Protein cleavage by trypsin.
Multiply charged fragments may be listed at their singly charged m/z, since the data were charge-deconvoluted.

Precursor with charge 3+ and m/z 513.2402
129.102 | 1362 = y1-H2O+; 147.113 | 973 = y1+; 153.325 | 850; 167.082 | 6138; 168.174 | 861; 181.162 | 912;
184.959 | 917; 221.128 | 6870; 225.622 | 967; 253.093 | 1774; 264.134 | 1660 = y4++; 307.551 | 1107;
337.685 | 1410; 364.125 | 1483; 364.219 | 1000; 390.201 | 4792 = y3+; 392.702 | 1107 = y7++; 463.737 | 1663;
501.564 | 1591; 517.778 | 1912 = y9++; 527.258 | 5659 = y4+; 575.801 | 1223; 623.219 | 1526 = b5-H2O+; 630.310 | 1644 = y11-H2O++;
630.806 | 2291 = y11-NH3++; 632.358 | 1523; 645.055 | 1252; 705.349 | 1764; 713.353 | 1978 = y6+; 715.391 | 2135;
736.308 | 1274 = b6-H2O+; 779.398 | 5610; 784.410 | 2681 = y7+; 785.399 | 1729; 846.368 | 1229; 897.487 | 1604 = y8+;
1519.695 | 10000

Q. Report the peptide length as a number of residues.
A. 13 residues in total.

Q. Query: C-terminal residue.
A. It is lysine (K).

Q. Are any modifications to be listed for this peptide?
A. Modifications to report: none.

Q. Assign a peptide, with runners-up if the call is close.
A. EMQDHLASVHNEK
Confidence: almost certain, 99%